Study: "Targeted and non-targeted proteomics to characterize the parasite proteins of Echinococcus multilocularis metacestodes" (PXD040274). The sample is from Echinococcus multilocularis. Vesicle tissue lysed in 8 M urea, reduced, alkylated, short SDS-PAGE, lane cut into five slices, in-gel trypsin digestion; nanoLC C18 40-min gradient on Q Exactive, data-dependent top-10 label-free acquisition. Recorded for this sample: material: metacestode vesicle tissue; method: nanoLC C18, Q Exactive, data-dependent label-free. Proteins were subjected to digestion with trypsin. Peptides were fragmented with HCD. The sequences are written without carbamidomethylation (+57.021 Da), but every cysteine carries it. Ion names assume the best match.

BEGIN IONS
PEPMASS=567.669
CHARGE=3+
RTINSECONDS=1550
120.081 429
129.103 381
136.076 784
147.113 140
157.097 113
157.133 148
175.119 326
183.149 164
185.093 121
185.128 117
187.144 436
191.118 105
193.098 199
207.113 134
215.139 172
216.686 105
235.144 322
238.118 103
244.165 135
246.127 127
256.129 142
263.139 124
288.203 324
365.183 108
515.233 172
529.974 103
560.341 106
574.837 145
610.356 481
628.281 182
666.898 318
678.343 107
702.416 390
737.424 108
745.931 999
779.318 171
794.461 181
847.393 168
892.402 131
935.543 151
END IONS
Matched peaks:
ion	m/z
y1	175.119
a2	183.149
int PSA-H2O	238.118
int PSA	256.129
y15+++	529.974
y10++	574.837
b7	610.356
y12++	666.898
y13++	702.416
y14-NH3++	737.424
y14++	745.931
y15++	794.461
y8	935.543
Plausible peptides:
1) LPSAIAGRPLHVTVNR (confidence 0.99)
Chemical formula: C75H129N25O20
Monoisotopic mass: 1699.9846 Da
Explained intensity: 39%
Bonds covered: 8 of 15
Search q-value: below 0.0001
Protein: Microtubule associated protein 1A (EmuJ_000733000, A0A068Y5F7)
Protein's organism: Echinococcus multilocularis
Order taken from the database: I5-A6, P9-N15